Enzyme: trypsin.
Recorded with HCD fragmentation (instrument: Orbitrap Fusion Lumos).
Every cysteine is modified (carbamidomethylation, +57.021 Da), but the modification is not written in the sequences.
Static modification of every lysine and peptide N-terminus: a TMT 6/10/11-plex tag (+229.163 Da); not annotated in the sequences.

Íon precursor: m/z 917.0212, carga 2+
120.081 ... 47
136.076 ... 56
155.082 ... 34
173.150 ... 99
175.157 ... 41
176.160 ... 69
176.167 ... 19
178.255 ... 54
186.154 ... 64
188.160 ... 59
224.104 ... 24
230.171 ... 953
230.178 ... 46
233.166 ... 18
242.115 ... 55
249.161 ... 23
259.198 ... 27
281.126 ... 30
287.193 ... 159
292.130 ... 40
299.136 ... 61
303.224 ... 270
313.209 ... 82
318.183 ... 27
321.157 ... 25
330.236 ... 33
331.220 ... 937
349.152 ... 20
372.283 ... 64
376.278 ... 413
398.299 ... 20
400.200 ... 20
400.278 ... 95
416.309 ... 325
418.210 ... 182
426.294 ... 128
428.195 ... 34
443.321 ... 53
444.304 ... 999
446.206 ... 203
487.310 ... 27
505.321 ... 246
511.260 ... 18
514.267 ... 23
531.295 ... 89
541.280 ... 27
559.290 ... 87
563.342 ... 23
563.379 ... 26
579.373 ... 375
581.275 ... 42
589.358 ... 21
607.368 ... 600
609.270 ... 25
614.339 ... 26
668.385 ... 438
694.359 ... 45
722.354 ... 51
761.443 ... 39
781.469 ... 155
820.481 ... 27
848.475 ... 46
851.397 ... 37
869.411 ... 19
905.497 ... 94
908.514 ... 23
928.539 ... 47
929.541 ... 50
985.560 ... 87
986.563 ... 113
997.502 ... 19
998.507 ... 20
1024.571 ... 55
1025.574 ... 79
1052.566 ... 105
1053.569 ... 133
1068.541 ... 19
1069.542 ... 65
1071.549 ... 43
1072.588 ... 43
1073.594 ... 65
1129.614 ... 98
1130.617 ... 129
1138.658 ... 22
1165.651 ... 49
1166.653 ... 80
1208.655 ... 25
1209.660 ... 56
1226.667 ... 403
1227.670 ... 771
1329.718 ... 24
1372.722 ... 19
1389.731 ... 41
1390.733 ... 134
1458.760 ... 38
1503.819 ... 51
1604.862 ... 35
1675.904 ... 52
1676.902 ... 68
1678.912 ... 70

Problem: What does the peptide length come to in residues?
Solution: Peptide length = 12 residues.

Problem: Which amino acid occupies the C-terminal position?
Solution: The residue is lysine (K).

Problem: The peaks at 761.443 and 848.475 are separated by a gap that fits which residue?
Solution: Here the gap is 87.032, a match for serine (S) with its residue mass of 87.032.

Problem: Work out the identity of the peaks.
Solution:
ion	m/z
y1 +K	376.278
y2 +E	505.321
y3 +Y	668.385
y4 +I	781.469
y5 +F	928.539
y6 +G	985.560
y7 +S	1072.588
y8 +G	1129.614
y9 +P	1226.667
y10 +Y	1389.731
b1 +T	331.220
b2 +L	444.304
b3 +Y	607.368
b5 +PG	761.443
b6 +S	848.475
b7 +G	905.497
b8 +F	1052.566
b9 +I	1165.651
y2-H2O	487.310
y9-H2O	1208.655
b2-H2O	426.294
b3-H2O	589.358
a1	303.224
a2	416.309
a3	579.373
a6	820.481
a8	1024.571
int. PG	155.082
int. PGS-H2O	224.104
int. PGS	242.115
int. SGF	292.130
int. PGSG	299.136
int. GFI	318.183
int. GSGF	349.152
int. PGSGF	446.206
int. PGSGFI	559.290
F immonium	120.081
Y immonium	136.076
intact tag	230.171
y5 isotope	929.541
b8 isotope	1053.569
y8 isotope	1130.617

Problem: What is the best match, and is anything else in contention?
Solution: TLYPGSGFIYEK [0.99]

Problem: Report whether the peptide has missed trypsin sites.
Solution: No site was missed.

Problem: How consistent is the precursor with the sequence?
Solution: Computed m/z 917.0136, giving +8.3 ppm error.

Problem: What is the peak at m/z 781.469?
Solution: At m/z 781.469 the ion is y4, which denotes the last 4 residues (IYEK), charge 1+.

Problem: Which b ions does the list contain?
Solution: b1, b2, b3, b5, b6, b7, b8 and b9.